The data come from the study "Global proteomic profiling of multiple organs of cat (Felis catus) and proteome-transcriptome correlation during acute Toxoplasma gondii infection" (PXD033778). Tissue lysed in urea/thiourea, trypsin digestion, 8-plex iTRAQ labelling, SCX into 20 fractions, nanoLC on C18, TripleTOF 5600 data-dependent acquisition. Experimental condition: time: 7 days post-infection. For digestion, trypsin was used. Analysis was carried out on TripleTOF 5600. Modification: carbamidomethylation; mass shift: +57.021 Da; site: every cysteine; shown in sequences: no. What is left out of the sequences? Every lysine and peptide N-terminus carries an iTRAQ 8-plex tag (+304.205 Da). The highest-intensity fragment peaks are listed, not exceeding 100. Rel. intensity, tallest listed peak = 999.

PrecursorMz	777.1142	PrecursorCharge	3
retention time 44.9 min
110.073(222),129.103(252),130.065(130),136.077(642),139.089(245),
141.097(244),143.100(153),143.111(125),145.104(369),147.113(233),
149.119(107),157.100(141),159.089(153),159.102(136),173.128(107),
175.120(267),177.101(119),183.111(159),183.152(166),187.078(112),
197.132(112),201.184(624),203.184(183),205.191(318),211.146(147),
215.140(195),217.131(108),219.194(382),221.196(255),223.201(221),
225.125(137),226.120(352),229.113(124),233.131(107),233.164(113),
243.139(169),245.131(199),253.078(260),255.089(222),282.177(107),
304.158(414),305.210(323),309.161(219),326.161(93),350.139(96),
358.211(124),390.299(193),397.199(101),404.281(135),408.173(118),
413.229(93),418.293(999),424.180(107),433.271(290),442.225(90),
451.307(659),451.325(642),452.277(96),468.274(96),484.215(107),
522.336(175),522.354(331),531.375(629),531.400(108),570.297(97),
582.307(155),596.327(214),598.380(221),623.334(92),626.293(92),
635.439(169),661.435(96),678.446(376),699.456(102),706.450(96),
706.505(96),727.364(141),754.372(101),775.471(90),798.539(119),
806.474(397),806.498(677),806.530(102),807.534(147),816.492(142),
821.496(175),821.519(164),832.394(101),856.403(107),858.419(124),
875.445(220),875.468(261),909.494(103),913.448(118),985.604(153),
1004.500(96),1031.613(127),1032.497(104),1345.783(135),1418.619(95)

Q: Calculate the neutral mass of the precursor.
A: (m/z − 1.00728) × 3 = 2328.321 Da.

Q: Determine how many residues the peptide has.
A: Its length is 15 residues.

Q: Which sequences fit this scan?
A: ILFQPQTNVYDALAK
Certainty: 99%
Not ruled out: n/a

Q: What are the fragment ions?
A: 451.325 = y1+; 522.354 = y2+; 635.439 = y3+; 821.496 = y5+; 418.293 = b1+; 531.375 = b2+; 678.446 = b3+; 806.498 = b4+; 1031.613 = b6+; 1345.783 = b9+; 390.299 = a1+; 136.077 = immonium Y; 305.210 = tag ion

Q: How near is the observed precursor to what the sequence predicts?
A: Calculated m/z: 777.1174; error: -4.1 ppm.

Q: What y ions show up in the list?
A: y1, y2, y3 and y5.

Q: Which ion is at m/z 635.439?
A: m/z 635.439 corresponds to y3+, i.e. the last 3 residues (LAK), charge 1+.

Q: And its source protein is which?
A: SEC24 homolog D, COPII coat complex component (SEC24D, A0ABI7XND6), residues 632 to 646.